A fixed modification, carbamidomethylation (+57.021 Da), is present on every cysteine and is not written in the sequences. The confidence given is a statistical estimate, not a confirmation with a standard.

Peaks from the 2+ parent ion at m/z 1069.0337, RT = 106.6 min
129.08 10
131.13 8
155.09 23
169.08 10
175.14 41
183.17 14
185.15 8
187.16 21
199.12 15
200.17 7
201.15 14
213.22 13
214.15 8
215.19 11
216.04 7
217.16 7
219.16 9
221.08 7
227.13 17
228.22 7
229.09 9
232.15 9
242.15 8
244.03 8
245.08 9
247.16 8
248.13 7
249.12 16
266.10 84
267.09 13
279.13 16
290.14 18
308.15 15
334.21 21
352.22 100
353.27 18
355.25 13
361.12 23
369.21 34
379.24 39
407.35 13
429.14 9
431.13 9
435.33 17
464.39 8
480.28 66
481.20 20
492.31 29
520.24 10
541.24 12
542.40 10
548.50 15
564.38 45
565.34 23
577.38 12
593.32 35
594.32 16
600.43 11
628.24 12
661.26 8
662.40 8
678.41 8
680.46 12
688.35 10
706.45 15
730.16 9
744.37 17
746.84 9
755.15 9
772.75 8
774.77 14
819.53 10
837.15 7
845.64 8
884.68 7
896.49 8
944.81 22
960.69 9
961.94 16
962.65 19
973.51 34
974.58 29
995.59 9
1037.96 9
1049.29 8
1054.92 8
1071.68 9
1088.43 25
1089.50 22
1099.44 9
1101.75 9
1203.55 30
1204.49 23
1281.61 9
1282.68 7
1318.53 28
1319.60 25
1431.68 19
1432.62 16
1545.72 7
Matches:
- TIHQLLLDDDFFDEIFR (0.99)
Mods: none
Formula: C99H145N23O30
Calculated monoisotopic mass: 2136.0528 Da
Explained intensity: 43%
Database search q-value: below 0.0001
Protein's organism: Mycolicibacterium smegmatis
Stretches of unproven order: T1-I2, F11-D13, I15-F16
Peaks accounted for:
- y1, 175.14
- y3, 435.33
- y4, 564.38
- y7, 973.51
- y8, 1088.43
- y9, 1203.55
- y10, 1318.53
- y11, 1431.68
- y15^2+, 961.94
- b2, 215.19
- b3, 352.22
- b4, 480.28
- b5, 593.32
- b6, 706.45
- b7, 819.53
- y5-H2O, 661.26
- y14-H2O^2+, 884.68
- b3-H2O, 334.21
- b6-H2O, 688.35
- a2, 187.16
- a6, 678.41
- a13, 1545.72
- b3 iso1, 353.27
- b4 iso1, 481.20
- b5 iso1, 594.32
- y8 iso1, 1089.50
- y9 iso1, 1204.49
- y10 iso1, 1319.60
- y11 iso1, 1432.62

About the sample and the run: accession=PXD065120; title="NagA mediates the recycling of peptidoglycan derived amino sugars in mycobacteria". Sample source (organism): Mycolicibacterium smegmatis. The sample: material: whole cells; medium: Middlebrook 7H9; time: mid-exponential phase (OD600 0.8); genotype: nagA deletion mutant. The proteins had been digested by trypsin. Acquired on Orbitrap Fusion. Fragments were measured at unit resolution, so match them within 0.5 m/z.